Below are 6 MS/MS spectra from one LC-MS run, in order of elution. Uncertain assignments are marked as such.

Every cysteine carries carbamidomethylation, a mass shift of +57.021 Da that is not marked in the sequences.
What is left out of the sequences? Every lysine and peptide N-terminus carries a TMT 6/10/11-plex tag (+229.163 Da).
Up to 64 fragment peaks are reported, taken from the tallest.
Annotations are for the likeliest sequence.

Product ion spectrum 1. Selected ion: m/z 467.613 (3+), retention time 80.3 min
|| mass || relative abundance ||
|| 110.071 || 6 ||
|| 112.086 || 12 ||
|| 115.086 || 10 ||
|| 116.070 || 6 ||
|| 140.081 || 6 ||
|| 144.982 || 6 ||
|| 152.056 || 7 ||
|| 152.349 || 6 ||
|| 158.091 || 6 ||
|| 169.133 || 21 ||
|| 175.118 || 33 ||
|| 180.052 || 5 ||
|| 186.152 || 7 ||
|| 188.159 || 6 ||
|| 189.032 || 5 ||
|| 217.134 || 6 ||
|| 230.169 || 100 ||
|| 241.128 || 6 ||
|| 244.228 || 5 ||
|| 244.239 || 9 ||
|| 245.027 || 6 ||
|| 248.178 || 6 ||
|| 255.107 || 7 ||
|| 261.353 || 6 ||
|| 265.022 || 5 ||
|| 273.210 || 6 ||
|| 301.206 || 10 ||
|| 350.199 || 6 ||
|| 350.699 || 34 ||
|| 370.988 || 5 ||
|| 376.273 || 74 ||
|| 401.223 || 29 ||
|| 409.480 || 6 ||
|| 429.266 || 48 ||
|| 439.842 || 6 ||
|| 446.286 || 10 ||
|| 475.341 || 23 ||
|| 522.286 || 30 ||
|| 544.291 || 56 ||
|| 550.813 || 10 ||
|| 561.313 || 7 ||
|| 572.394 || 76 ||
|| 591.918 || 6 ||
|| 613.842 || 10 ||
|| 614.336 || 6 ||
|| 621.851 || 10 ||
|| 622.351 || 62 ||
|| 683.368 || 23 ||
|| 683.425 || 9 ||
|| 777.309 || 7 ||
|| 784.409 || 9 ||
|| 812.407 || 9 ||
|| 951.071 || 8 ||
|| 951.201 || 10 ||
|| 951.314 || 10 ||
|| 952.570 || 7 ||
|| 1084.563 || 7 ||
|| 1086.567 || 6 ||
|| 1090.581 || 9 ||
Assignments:
- 376.273: y1 +K
- 475.341: y2 +V
- 572.394: y3 +P
- 550.813: y8²⁺
- 301.206: b1 +A
- 429.266: b3 +GA
- 544.291: b4 +D
- 350.699: b5²⁺ +R
- 683.425: y4-H2O
- 683.368: b5-NH3
- 812.407: b6-NH3
- 273.210: a1
- 112.086: immonium R-NH3
- 230.169: whole tag
Candidate: AGADREPVK (very strong)

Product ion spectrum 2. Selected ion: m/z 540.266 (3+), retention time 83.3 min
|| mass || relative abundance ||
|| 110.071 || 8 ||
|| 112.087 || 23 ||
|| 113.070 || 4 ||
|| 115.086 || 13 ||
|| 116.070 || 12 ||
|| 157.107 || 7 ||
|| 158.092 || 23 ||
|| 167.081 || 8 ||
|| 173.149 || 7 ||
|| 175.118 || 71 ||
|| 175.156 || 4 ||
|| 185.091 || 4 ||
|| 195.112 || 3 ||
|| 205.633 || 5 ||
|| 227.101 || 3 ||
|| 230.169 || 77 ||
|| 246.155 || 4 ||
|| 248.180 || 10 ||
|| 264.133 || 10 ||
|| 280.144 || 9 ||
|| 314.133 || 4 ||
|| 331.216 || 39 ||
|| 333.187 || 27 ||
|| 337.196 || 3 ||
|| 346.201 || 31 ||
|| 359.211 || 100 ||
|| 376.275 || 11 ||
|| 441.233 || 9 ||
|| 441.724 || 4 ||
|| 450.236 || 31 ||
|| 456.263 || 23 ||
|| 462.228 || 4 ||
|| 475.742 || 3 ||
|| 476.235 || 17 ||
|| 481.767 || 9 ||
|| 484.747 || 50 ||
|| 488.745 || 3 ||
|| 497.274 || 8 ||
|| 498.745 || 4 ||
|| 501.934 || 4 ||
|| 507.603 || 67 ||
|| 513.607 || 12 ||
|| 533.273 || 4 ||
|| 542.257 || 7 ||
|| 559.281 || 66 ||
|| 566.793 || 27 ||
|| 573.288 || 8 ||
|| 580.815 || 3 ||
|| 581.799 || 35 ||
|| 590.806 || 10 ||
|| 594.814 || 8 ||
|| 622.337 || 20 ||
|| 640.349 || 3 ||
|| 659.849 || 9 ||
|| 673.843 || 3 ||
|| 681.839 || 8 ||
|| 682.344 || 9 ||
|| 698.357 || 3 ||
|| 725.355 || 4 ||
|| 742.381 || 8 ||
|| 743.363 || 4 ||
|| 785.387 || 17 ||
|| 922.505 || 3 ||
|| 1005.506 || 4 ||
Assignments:
- 175.118: y1 +R
- 246.155: y2 +A
- 333.187: y3 +S
- 462.228: y4 +E
- 559.281: y5 +P
- 280.144: y5²⁺
- 450.236: y8²⁺ +PSR
- 359.211: b1 +E
- 456.263: b2 +P
- 157.107: y1-H2O
- 158.092: y1-NH3
- 542.257: y5-NH3
- 698.357: y6-NH3
- 785.387: y7-NH3
- 441.233: y8-H2O²⁺
- 441.724: y8-NH3²⁺
- 484.747: y9-H3PO4²⁺
- 533.273: y10-H3PO4²⁺
- 581.799: y11-H3PO4²⁺
- 622.337: b4-H3PO4
- 481.767: b7-H3PO4²⁺
- 594.814: b9-H3PO4²⁺
- 673.843: b11-H3PO4²⁺
- 331.216: a1
- 507.603: parent-H3PO4³⁺
- 167.081: int PS-H2O
- 185.091: int PS
- 195.112: int PP
- 227.101: int PE
- 314.133: int PES
- 112.087: immonium R-NH3
- 230.169: whole tag
Candidate: EPPS(ph)PSRPESAR (strong) or EPPSPS(ph)RPESAR (very weak)
Positional isomers that this scan does not fully resolve.

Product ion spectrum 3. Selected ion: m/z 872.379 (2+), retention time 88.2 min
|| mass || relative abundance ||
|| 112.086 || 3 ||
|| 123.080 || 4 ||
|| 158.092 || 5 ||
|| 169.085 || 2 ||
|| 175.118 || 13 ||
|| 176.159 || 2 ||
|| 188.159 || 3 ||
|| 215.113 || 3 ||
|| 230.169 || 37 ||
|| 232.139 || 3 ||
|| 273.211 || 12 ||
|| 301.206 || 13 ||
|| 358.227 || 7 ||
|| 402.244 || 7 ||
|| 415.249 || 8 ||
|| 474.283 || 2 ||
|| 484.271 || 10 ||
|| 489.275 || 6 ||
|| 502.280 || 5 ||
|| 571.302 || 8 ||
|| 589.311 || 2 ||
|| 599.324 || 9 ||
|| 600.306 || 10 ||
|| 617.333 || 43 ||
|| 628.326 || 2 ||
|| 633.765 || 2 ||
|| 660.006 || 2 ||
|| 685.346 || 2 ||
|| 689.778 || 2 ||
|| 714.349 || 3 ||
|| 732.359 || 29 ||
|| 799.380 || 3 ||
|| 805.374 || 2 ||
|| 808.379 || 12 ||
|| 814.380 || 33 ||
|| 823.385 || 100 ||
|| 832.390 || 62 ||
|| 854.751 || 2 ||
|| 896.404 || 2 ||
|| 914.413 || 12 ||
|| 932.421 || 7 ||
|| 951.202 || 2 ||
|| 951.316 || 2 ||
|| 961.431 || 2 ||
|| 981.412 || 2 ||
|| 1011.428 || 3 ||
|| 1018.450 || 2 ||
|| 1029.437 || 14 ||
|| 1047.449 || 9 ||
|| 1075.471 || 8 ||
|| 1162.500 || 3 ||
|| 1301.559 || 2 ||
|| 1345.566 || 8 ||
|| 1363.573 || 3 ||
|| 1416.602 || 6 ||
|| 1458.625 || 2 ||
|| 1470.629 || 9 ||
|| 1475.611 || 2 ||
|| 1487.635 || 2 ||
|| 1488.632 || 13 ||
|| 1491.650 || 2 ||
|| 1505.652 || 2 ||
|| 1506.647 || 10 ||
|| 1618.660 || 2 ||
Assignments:
- 175.118: y1 +R
- 232.139: y2 +G
- 402.244: y4 +GL
- 489.275: y5 +S
- 617.333: y6 +Q
- 732.359: y7 +D
- 961.431: y10 +GGD
- 1018.450: y11 +G
- 1075.471: y12 +G
- 301.206: b1 +A
- 358.227: b2 +G
- 415.249: b3 +G
- 502.280: b4 +S
- 158.092: y1-NH3
- 215.113: y2-NH3
- 599.324: y6-H2O
- 600.306: y6-NH3
- 714.349: y7-H2O
- 1345.566: y16-H3PO4
- 484.271: b4-H2O
- 571.302: b5-H3PO4
- 628.326: b6-H3PO4
- 685.346: b7-H3PO4
- 799.380: b9-H3PO4
- 914.413: b10-H3PO4
- 1029.437: b11-H3PO4
- 1301.559: b14-H3PO4
- 273.211: a1
- 474.283: a4
- 823.385: parent-H3PO4²⁺
- 112.086: immonium R-NH3
- 230.169: whole tag
Candidate: AGGSS(ph)GGGGDDQSGLGR (weak) or AGGS(ph)SGGGGDDQSGLGR (weak)
Positional isomers that this scan does not fully resolve.

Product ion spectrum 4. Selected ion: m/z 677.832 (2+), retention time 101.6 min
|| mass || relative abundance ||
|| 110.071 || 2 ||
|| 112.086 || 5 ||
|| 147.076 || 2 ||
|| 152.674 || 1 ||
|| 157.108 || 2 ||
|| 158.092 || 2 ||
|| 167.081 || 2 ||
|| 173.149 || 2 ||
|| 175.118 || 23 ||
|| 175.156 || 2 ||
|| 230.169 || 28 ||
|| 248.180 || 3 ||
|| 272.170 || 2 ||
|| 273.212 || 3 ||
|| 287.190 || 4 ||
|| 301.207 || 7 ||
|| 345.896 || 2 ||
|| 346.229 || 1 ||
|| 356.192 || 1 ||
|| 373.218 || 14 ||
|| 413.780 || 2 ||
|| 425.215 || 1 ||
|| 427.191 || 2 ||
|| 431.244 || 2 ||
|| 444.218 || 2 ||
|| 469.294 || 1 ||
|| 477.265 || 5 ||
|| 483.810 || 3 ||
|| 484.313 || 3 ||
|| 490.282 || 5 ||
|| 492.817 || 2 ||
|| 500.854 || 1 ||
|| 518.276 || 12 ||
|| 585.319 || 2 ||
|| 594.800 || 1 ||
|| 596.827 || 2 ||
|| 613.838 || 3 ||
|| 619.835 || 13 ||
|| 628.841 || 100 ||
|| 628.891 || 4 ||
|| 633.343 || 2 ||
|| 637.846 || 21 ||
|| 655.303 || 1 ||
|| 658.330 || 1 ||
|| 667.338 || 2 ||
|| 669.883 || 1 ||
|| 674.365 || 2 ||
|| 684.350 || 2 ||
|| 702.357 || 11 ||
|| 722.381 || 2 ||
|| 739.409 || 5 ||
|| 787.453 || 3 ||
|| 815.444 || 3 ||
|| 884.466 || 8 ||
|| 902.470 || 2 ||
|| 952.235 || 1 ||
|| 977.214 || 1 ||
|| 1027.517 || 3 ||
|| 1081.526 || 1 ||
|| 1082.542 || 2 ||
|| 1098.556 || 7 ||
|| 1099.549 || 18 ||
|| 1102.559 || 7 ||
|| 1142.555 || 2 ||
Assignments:
- 175.118: y1 +R
- 373.218: y3 +PT
- 287.190: b1 +G
- 431.244: b3 +SG
- 518.276: b4 +S
- 702.357: b6 +PS
- 815.444: b7 +L
- 157.108: y1-H2O
- 158.092: y1-NH3
- 356.192: y3-NH3
- 739.409: y7-H3PO4
- 684.350: b6-H2O
- 884.466: b8-H3PO4
- 346.229: a2
- 490.282: a4
- 674.365: a6
- 787.453: a7
- 628.841: parent-H3PO4²⁺
- 112.086: immonium R-NH3
- 230.169: whole tag
Candidate: GSGSPSLS(ph)PTR (very strong)

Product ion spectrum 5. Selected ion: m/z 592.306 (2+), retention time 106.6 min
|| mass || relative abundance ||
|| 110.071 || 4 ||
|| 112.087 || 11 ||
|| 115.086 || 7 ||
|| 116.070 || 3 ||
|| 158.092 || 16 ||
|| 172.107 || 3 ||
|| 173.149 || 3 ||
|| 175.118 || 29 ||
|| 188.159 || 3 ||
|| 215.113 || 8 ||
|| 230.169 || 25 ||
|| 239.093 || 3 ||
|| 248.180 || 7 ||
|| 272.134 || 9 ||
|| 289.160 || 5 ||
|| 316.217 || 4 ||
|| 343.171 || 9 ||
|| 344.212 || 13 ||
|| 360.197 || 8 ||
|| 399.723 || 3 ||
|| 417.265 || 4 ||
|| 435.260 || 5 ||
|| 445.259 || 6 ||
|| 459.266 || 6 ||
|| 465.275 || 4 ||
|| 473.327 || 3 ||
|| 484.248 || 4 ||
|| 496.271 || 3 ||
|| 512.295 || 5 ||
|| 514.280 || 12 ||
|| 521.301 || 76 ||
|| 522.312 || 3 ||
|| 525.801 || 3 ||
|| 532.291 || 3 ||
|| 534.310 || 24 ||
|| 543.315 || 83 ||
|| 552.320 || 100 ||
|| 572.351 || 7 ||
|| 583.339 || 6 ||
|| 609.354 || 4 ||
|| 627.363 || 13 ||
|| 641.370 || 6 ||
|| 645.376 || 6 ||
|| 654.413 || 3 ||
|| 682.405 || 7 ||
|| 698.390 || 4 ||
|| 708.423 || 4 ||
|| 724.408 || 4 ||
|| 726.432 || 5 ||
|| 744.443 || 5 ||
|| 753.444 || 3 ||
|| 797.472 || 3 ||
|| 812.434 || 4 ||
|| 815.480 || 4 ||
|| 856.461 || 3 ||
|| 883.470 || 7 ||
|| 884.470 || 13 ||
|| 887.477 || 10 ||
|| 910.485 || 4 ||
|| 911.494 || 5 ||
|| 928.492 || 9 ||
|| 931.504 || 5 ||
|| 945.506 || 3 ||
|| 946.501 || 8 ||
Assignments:
- 175.118: y1 +R
- 289.160: y3 +GG
- 360.197: y4 +A
- 459.266: y5 +V
- 572.351: y6 +L
- 344.212: b1 +N
- 445.259: b2 +T
- 158.092: y1-NH3
- 215.113: y2-NH3
- 272.134: y3-NH3
- 343.171: y4-NH3
- 641.370: y7-H3PO4
- 514.280: b3-H3PO4
- 627.363: b4-H3PO4
- 726.432: b5-H3PO4
- 797.472: b6-H3PO4
- 316.217: a1
- 417.265: a2
- 543.315: parent-H3PO4²⁺
- 112.087: immonium R-NH3
- 230.169: whole tag
Candidate: NTS(ph)LVAGGR (very strong)

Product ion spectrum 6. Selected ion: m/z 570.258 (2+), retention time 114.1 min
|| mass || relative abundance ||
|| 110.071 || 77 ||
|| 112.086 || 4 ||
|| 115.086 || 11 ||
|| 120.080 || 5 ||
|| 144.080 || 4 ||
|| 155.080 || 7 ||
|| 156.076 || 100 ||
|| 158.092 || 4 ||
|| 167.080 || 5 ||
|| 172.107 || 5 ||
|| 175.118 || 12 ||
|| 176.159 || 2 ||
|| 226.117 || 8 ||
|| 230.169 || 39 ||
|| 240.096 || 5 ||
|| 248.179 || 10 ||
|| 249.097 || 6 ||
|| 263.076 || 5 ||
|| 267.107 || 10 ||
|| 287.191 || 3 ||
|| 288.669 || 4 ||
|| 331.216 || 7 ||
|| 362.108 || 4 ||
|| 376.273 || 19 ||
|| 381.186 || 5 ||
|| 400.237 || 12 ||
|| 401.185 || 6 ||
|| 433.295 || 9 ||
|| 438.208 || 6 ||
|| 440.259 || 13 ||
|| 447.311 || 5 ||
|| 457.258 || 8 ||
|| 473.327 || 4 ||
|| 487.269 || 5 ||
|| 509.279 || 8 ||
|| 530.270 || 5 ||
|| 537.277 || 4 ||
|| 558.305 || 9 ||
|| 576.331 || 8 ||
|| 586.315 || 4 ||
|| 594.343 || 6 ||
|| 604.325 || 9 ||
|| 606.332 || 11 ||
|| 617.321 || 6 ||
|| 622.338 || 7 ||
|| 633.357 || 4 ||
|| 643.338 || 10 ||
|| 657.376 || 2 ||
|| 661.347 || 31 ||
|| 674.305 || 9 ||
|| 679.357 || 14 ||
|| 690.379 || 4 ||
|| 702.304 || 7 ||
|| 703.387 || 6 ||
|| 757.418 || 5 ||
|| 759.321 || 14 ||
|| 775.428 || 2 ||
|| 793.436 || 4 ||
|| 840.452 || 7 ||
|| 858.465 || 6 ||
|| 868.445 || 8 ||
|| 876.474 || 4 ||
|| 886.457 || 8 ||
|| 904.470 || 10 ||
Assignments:
- 156.076: y1 +H
- 381.186: y3 +PQ
- 438.208: y4 +G
- 331.216: b1 +T
- 702.304: b4 +S(ph)GF
- 759.321: b5 +G
- 267.107: y2-NH3
- 400.237: b2-H3PO4
- 457.258: b3-H3PO4
- 604.325: b4-H3PO4
- 661.347: b5-H3PO4
- 886.457: b7-H3PO4
- 674.305: a4
- 155.080: int GP
- 226.117: int PQ
- 110.071: immonium H
- 120.080: immonium F
- 230.169: whole tag
Candidate: TS(ph)GFGPQH (strong)

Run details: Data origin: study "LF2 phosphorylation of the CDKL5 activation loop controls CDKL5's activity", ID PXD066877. In terms of species, the sample is from Chlamydomonas reinhardtii. The study asks how the kinase CDKL5 (LF5) is activated by LF2 and how its loss changes cilia in Chlamydomonas. Purified flagella from wild type and lf5 mutant cells, along with CDKL5 mutant and rescued strains, were compared by TMT-labelled proteomics and phosphoproteomics. Each run holds a TMT mix of several strains. Proteolysis: trypsin. The data were collected using HCD fragmentation.